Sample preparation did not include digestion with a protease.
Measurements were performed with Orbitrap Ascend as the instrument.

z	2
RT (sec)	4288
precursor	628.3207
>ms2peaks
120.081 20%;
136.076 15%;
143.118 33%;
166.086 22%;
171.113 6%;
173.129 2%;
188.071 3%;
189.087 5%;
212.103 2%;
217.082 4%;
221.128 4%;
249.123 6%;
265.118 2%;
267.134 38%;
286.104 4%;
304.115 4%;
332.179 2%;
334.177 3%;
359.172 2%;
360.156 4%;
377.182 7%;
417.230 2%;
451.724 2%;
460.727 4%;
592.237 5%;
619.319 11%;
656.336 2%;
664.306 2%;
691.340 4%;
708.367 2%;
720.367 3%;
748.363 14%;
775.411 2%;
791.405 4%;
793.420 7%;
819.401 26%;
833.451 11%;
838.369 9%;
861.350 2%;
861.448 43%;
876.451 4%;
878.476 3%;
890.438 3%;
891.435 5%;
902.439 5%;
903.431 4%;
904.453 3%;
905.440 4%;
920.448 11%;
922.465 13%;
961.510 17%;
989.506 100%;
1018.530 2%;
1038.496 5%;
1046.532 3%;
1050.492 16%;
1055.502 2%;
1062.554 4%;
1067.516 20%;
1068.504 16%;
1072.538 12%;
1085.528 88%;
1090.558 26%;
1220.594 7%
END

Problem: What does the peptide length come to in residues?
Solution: Its length is 10 residues.

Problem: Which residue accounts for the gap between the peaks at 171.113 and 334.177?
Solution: The gap equals 163.064 and corresponds to tyrosine (Y), which has a residue mass of 163.063.

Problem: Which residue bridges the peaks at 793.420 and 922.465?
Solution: They sit 129.045 apart, and that matches glutamate (E) (residue mass 129.043).

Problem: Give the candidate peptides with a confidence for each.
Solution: AVYERELQTF (prob. 99%)

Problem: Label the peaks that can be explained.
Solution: 120.081 (imm. F); 136.076 (imm. Y); 143.118 (a2); 166.086 (y1); 171.113 (b2); 249.123 (y2-18); 267.134 (y2); 334.177 (b3); 377.182 (y3-18); 619.319 (b5); 720.367 (a6); 748.363 (b6); 775.411 (y6-18); 793.420 (y6); 833.451 (a7); 861.448 (b7); 904.453 (y7-18); 905.440 (y7-17); 922.465 (y7); 961.510 (a8); 989.506 (b8); 1062.554 (a9); 1067.516 (y8-18); 1068.504 (y8-17); 1072.538 (b9-18); 1085.528 (y8); 1090.558 (b9)

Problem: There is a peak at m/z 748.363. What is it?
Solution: You are looking at b6 at m/z 748.363, which corresponds to the first 6 residues (AVYERE), charge 1+.

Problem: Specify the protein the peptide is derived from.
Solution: EEF1A lysine methyltransferase 2 (EEF1AKMT2, Q5JPI9), residues 40 to 49.

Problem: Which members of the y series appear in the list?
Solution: y1, y2, y6, y7 and y8.